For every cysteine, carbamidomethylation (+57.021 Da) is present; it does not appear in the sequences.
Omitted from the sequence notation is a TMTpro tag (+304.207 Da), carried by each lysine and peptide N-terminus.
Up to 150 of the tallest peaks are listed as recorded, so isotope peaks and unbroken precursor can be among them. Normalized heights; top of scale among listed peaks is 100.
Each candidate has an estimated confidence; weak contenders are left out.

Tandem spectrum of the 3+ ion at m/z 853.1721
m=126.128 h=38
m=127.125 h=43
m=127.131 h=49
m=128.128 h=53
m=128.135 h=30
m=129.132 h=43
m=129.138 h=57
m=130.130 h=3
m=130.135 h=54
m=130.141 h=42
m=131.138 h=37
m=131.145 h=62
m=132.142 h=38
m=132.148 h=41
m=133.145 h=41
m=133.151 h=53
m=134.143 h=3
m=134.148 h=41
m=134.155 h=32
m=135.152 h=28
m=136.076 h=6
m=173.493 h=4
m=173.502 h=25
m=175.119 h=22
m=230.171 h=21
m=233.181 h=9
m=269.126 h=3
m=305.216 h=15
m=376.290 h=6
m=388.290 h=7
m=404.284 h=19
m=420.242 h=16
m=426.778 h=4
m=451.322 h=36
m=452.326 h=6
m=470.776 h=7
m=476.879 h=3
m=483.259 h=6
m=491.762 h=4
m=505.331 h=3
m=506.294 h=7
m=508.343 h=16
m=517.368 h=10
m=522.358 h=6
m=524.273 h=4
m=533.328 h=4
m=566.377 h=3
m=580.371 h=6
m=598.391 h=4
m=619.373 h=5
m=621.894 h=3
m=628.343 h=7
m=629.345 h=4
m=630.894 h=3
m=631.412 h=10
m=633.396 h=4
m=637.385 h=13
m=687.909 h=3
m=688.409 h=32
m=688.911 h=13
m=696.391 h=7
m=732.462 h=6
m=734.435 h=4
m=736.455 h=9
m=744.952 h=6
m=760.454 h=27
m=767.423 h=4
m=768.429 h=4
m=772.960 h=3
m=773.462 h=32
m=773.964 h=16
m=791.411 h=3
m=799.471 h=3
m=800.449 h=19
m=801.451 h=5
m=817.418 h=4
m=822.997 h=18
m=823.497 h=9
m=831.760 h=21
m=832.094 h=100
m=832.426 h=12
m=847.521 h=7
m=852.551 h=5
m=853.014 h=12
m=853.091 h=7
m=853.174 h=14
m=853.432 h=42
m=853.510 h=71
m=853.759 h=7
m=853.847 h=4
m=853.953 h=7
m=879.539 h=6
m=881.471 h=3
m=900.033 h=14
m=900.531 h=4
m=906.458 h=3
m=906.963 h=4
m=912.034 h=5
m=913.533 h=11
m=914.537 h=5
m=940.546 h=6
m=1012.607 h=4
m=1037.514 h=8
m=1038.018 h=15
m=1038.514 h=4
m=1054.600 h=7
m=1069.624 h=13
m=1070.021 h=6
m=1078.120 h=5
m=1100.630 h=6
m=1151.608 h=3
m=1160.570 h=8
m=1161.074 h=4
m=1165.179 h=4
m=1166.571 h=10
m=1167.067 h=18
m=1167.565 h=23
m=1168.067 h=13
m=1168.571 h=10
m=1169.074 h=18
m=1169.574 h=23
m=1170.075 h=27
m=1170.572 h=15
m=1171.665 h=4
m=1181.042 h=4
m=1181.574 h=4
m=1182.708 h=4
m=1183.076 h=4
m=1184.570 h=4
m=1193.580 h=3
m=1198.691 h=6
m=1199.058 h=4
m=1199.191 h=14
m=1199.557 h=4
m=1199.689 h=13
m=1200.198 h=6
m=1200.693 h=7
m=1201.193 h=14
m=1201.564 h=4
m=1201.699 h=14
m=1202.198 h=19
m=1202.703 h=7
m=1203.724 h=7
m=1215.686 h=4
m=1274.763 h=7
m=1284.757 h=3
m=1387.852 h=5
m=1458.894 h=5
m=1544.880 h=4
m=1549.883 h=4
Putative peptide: DKPPLTDIGVLYEGK
Estimated probability: 0.99
Other possibilities: none close
Formula: C99[13C]21H196N20[15N]6O33
Calculated mass: 2556.4985 Da
Precursor error: -1.6 ppm
Intensity explained: 53%
Bonds covered: 12 of 14
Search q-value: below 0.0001
Source protein: DENN domain-containing protein 4C (Dennd4c, A6H8H2)
Residues whose order the peaks leave open: P3-L5
Annotation:
126.13,reporter
127.13,reporter
127.13,reporter
128.13,reporter
128.14,reporter
129.13,reporter
129.14,reporter
130.13,reporter
130.14,reporter
130.14,reporter
131.14,reporter
131.15,reporter
132.14,reporter
132.15,reporter
133.15,reporter
133.15,reporter
134.14,reporter
134.15,reporter
134.16,reporter
135.15,reporter
136.08,Imm-Y
305.22,whole tag
420.24,b1
426.78,b2^2
451.32,y1
452.33,y1 13C
508.34,y2
524.27,int. PPLTD
580.37,b5^2
619.37,y3-H2O
621.89,b6-H2O^2
630.89,b6^2
637.39,y3
688.41,b7^2
688.91,b7^2 13C
744.95,b8^2
773.46,b9^2
773.96,b9^2 13C
800.45,y4
801.45,y4 13C
823.00,b10^2
823.50,b10^2 13C
853.17,prec^3
879.54,b11^2
913.53,y5
914.54,y5 13C
1012.61,y6
1069.62,y7
1182.71,y8

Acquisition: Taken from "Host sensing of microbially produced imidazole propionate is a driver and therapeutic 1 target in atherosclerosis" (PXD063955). The sample under study is from Mus musculus. Proteins were cut into peptides with trypsin. Acquired on Orbitrap Fusion with HCD.